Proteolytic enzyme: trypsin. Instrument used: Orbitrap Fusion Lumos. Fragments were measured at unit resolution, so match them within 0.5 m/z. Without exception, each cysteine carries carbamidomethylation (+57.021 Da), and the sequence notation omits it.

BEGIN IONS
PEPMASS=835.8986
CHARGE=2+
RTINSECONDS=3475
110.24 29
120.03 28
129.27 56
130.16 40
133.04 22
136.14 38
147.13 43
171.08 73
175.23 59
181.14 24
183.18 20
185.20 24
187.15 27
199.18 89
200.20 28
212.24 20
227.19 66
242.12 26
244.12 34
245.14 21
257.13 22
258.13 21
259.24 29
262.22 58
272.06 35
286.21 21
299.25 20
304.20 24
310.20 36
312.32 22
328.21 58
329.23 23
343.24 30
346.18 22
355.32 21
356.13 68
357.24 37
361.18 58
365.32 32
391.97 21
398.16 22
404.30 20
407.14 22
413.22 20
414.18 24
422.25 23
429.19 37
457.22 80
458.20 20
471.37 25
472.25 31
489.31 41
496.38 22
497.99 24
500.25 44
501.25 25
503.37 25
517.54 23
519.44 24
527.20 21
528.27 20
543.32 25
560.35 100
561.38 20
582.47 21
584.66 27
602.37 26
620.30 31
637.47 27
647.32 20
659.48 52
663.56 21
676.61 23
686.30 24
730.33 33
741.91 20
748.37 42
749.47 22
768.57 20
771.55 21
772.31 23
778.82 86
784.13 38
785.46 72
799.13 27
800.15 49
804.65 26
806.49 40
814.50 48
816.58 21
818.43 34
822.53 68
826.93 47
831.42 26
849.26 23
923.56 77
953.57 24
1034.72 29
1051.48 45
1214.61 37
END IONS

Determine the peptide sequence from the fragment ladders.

The 2+ precursor at m/z 835.8986 corresponds to a neutral mass of 1669.783 Da.

y ladder from the C-terminus, baseline water + proton = 19.018:
y1 147.13: +128.11 = K/Q
y2 262.22: +115.09 = D
y3 361.18: +98.96 = V
y4 489.31: +128.13 = K/Q
y5 560.35: +71.04 = A
y6 659.48: +99.13 = V
y7 822.53: +163.05 = Y
y8 923.56: +101.03 = T
y9 1051.48: +127.92 = K/Q
y10 1214.61: +163.13 = Y
What remains between the final y ion and the whole peptide (MH+)? 456.18 = a stretch that the mass alone does not identify

The b-ion series, read from the N-terminus, with a start of 1.007 (one proton):
b2 199.18: +198.17 = tentatively P + T, or V + V, order unknown
b3 328.21: +129.03 = E
b4 457.22: +129.01 = E
b5 620.30: +163.08 = Y
b6 748.37: +128.07 = K/Q

From these steps alone: [gap 198.17]EEY(K/Q)TYVA(K/Q)VD(K/Q).

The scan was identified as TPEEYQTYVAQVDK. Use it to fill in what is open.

198.17 = TP (calculated 198.100)
Calculated mass 1669.784 Da; observed 1669.783 Da.

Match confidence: firm
Assigned peaks:
136.14 → immonium Y
147.13 → y1
171.08 → a2
181.14 → b2-H2O
199.18 → b2
262.22 → y2
310.20 → b3-H2O
328.21 → b3
361.18 → y3
457.22 → b4
458.20 → b4 13C
489.31 → y4
543.32 → y5-NH3
560.35 → y5
561.38 → y5 13C
602.37 → b5-H2O
620.30 → b5
659.48 → y6
730.33 → b6-H2O
748.37 → b6
749.47 → b6 13C
785.46 → y13²⁺
822.53 → y7
826.93 → precursor-H2O²⁺
831.42 → b7-H2O
923.56 → y8
1051.48 → y9
1214.61 → y10